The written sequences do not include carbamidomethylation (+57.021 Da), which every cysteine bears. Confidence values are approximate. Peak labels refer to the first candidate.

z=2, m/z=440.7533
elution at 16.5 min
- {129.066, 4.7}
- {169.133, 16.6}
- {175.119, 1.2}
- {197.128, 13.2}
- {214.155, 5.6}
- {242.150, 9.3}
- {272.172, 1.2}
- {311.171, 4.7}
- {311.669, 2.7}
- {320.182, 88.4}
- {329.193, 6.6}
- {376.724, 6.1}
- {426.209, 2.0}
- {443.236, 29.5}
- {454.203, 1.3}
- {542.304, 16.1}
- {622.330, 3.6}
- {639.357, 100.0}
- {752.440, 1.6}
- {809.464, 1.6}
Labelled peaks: 175.119 y1 | 272.172 y2 | 329.193 y3 | 443.236 y4 | 542.304 y5 | 639.357 y6 | 320.182 y6++ | 752.440 y7 | 376.724 y7++ | 809.464 y8 | 129.066 b2 | 242.150 b3 | 426.209 y4-NH3 | 622.330 y6-NH3 | 311.669 y6-NH3++ | 214.155 a3 | 169.133 int. PV-CO | 197.128 int. PV | 311.171 int. PVN
Proposed sequence: AGLPVNGPR 99%
Modified residues: none | Error: -0.7 ppm | Matched intensity: 100% | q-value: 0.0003 | Measured neutral mass: 879.492 Da | Residues the ladder does not order: none

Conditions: Sample details: material: biological traces on historical clothing; extract: SDS-PAGE single band, trypsin digest. Peptides were produced with trypsin as the protease. The measurements were made on Orbitrap Astral.